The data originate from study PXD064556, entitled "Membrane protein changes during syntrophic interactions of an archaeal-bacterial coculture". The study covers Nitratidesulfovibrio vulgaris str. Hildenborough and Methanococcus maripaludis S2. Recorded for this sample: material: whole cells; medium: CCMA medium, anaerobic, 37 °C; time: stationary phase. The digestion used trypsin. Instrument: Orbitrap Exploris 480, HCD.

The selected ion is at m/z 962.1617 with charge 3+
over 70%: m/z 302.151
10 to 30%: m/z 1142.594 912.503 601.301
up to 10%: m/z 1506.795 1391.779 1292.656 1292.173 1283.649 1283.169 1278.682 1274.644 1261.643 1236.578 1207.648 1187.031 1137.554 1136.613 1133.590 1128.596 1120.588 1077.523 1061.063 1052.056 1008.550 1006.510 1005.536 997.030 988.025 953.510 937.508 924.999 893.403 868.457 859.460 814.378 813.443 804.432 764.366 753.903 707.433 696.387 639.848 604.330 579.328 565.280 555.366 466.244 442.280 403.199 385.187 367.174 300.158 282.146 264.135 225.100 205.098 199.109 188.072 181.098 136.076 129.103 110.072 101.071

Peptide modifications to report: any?
No reportable modification.

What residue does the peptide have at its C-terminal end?
That is tryptophan (W).

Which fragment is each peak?
y1 at 205.098, y2 at 302.151, y3 at 403.199, y5 at 601.301, y6 at 764.366, b2 at 225.100, b4 at 367.174, b5 at 466.244, b6 at 579.328, b9 at 937.508, b10 at 1008.550, b11 at 1136.613, b12 at 1207.648, b12^2+ at 604.330, b13 at 1278.682, b13^2+ at 639.848, b14 at 1391.779, b14^2+ at 696.387, b15 at 1506.795, b15^2+ at 753.903, b16^2+ at 804.432, b17^2+ at 868.457, b18^2+ at 924.999, b19^2+ at 953.510, b20^2+ at 997.030, b21^2+ at 1061.063, b22^2+ at 1142.594, b25^2+ at 1292.173, y3-H2O at 385.187, b17-H2O^2+ at 859.460, b20-H2O^2+ at 988.025, b21-H2O^2+ at 1052.056, b22-H2O^2+ at 1133.590, b25-H2O^2+ at 1283.169, b25-NH3^2+ at 1283.649, int(PT-H2O) at 181.098, int(PT) at 199.109, int(ALD) at 300.158, immonium Q at 101.071, immonium H at 110.072, immonium Y at 136.076

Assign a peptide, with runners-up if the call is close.
#1 HSAAVLKETAQAALDTQLGSQYPTTPW | confident

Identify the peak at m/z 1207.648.
The ion at m/z 1207.648 is b12, corresponding to the first 12 residues (HSAAVLKETAQA), charge 1+.

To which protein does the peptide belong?
Glycosyl transferase, group 2 family protein (DVU_2059, Q72AD8, Nitratidesulfovibrio vulgaris), residues 304 to 330.

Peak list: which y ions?
y1, y2, y3, y5 and y6.